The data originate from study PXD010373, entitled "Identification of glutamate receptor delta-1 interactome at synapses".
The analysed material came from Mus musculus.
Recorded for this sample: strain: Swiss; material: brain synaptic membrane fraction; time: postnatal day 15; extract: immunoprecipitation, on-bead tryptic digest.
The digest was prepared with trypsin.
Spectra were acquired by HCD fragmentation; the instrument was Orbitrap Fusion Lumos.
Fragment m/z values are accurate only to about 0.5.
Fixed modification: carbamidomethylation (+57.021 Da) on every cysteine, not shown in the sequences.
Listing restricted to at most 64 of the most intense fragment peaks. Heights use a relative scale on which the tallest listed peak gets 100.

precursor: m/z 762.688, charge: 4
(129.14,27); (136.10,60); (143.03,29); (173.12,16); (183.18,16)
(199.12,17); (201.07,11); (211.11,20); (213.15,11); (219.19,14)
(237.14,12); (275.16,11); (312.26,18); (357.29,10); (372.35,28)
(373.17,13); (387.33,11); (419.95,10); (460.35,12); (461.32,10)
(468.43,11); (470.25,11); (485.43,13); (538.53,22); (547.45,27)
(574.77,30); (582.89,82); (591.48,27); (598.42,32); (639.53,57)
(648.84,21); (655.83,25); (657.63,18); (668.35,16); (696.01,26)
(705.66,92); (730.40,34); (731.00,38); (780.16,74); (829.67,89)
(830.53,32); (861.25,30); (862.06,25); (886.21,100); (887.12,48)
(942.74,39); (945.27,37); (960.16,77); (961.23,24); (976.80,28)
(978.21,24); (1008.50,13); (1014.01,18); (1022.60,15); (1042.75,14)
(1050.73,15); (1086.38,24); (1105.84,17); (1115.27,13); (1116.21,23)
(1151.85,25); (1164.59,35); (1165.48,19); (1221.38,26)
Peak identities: [(129.14, "y1-H2O+"), (136.10, "imm(Y)"), (143.03, "a2+"), (275.16, "y2+"), (357.29, "y6++"), (419.95, "b8++"), (468.43, "b9++ or y4-NH3+"), (485.43, "y4+"), (582.89, "b12++"), (598.42, "y5+"), (639.53, "b13++"), (648.84, "y11++"), (696.01, "b14++"), (730.40, "y12++"), (780.16, "y13++"), (829.67, "y14++"), (886.21, "y15++"), (942.74, "y16++"), (960.16, "y26+++"), (978.21, "y17++"), (1014.01, "y18++"), (1022.60, "b10+"), (1050.73, "y9-H2O+"), (1105.84, "y20++"), (1164.59, "b12+"), (1165.48, "b12+ isotope")]
Assignment: GITSRPEPPSAAILVVYLDRAQDLPLKK [0.99]
Mods: none; Calculated mass: 3046.7179 Da; Share of listed intensity explained: 52%; Backbone bonds with an ion: 14 of 27; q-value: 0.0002; Source protein: Extended synaptotagmin-1 (Esyt1, Q3U7R1); Position in protein: 457-484; Taxon: Mus musculus; Precursor neutral mass: 3046.723 Da